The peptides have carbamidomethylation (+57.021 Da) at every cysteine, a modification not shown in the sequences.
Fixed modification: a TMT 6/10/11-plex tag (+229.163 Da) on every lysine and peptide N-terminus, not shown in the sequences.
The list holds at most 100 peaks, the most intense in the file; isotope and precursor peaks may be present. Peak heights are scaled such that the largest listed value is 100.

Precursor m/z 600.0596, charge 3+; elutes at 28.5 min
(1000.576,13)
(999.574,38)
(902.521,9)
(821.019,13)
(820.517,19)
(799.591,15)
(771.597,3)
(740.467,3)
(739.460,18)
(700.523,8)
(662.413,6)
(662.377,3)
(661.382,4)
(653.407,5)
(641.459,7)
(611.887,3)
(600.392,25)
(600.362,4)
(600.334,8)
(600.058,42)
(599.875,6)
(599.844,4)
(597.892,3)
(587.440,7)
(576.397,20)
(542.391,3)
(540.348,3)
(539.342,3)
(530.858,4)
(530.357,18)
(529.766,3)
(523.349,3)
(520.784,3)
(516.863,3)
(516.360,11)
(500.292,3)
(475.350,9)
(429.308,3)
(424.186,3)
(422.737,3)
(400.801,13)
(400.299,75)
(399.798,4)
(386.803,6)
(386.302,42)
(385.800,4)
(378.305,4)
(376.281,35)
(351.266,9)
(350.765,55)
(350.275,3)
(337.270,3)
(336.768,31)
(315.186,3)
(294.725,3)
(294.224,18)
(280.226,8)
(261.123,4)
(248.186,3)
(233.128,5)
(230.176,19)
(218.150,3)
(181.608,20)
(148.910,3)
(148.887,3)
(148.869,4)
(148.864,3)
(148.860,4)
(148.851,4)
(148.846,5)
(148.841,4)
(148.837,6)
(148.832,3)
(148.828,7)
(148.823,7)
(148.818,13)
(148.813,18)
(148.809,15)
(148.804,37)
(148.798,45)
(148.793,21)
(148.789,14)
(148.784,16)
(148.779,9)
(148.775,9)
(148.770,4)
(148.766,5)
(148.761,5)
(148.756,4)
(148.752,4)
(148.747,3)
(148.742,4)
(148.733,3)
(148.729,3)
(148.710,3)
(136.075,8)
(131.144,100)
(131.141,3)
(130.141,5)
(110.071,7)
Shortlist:
1) KLVPYYTVK | 0.99
Mods: only the fixed ones
Elemental formula: C79[13C]12H147N14[15N]3O19
Monoisotopic mass: 1797.1373 Da
Precursor mass error: +10.9 ppm
Share of listed intensity explained: 50%
Taxon: Escherichia coli
Ions assigned: 130.141 tag reporter, 131.141 tag reporter, 131.144 tag reporter, 136.075 immonium Y, 294.224 b1++, 294.725 b1++ M+1, 350.765 b2++, 351.266 b2++ M+1, 376.281 y1, 400.299 b3++, 400.801 b3++ M+1, 475.350 y2, 500.292 y6++, 530.357 b5++, 530.858 b5++ M+1, 576.397 y3, 587.440 b1, 600.058 prec+++, 600.392 prec+++ M+1, 611.887 b6++, 653.407 b7-H2O++, 662.413 b7++, 700.523 b2, 739.460 y4, 740.467 y4 M+1, 771.597 a3, 799.591 b3, 902.521 y5, 999.574 y6, 1000.576 y6 M+1

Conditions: The specimen is from Escherichia coli. Enzyme: trypsin. Instrument used: Orbitrap Fusion. Fragmentation used: HCD.